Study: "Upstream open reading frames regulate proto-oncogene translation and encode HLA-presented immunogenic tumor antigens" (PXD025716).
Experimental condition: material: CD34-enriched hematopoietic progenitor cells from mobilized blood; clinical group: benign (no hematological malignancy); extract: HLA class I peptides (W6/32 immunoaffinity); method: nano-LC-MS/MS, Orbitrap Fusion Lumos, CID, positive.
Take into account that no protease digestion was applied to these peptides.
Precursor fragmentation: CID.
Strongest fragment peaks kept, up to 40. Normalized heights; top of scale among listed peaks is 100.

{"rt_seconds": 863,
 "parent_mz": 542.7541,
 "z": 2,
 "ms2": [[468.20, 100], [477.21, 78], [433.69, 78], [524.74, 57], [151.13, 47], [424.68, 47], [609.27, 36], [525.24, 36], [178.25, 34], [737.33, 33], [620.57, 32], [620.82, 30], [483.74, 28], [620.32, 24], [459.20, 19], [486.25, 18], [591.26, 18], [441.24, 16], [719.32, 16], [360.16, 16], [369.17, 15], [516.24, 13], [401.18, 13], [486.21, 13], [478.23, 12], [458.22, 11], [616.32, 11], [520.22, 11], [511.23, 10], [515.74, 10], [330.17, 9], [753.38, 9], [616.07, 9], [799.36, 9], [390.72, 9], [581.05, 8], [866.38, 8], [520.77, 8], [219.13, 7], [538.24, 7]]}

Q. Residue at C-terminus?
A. Leucine or isoleucine, symbol L/I.

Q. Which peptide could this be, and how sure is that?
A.
1) ERDHAQESL | 99%

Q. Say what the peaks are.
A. y2 219.13 | y3-H2O 330.17 | b6-H2O++ 360.16 | b6++ 369.17 | b3 401.18 | b7-H2O++ 424.68 | b7++ 433.69 | y4-H2O 458.22 | b8-H2O++ 468.20 | b8++ 477.21 | y8++ 478.23 | b4-H2O 520.22 | b4 538.24 | b5-H2O 591.26 | b5 609.27 | b6-H2O 719.32 | b6 737.33 | y7 799.36 | b7 866.38

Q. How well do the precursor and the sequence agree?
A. From the calculated m/z, 542.7545, an error of -0.8 ppm follows.

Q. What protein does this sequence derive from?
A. DNA-dependent metalloprotease SPRTN (SPRTN, Q9H040), residues 21 to 29.

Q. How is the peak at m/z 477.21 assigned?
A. The peak at m/z 477.21 belongs to b8++, i.e. the first 8 residues (ERDHAQES), charge 2+.

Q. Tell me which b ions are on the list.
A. b3, b4, b5, b6, b7 and b8.